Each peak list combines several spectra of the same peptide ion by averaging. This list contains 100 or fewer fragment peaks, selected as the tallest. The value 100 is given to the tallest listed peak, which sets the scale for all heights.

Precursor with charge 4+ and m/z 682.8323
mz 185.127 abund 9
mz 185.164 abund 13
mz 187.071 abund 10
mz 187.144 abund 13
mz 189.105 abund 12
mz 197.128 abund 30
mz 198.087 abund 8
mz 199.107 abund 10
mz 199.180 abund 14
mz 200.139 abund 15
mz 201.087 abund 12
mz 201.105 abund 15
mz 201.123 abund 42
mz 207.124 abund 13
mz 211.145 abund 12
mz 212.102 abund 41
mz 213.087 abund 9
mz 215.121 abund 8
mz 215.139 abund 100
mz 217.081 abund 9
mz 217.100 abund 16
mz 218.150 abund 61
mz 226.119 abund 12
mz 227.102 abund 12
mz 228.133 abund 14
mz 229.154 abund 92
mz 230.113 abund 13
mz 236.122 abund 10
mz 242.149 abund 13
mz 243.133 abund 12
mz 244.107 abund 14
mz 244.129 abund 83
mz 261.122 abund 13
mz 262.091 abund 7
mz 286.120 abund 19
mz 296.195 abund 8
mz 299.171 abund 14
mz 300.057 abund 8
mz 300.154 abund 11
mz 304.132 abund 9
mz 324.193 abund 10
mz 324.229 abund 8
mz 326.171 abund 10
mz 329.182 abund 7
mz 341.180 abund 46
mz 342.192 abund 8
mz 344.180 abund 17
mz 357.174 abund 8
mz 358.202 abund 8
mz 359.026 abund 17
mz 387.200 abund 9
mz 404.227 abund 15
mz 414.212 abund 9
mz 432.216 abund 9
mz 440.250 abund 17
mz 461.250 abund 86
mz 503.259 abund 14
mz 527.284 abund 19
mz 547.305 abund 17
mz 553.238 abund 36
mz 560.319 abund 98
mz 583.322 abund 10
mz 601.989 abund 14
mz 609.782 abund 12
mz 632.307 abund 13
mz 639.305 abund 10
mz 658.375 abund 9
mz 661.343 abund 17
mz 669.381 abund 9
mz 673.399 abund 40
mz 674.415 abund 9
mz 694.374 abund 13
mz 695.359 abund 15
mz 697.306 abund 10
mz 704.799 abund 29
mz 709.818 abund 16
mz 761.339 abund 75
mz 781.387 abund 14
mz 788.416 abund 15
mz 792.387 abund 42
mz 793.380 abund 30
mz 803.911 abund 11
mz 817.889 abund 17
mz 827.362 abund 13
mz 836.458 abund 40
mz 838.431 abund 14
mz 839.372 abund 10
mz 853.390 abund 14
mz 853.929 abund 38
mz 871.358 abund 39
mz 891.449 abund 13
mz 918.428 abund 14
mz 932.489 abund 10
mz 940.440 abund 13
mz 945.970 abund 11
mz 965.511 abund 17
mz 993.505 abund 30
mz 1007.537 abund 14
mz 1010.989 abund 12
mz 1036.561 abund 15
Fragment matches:
200.14,y2-H2O
201.12,y2-NH3
218.15,y2
387.20,y3-NH3
404.23,y3
414.21,int(VGWA)
461.25,y4
560.32,y5
673.40,y6
695.36,y12-H2O++
836.46,y7
965.51,y8
1010.99,y17++
1036.56,y9
Top candidate: IC(cam)SIPHPSYHEEQ(deam)LAEYIVGWAK [very likely, 90%]
Formula: C125H182N30O37S; Monoisotopic mass: 2727.3003 Da; Backbone bonds with an ion: 9 of 22; Protein: Cytosol non-specific dipeptidase (pepD, P15288); Location: 19-41; Taxon: Escherichia coli; Residues the ladder does not order: I1-H6, P7-L14, A22-K23

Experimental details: Derived from Escherichia coli. The spectra were recorded with HCD fragmentation.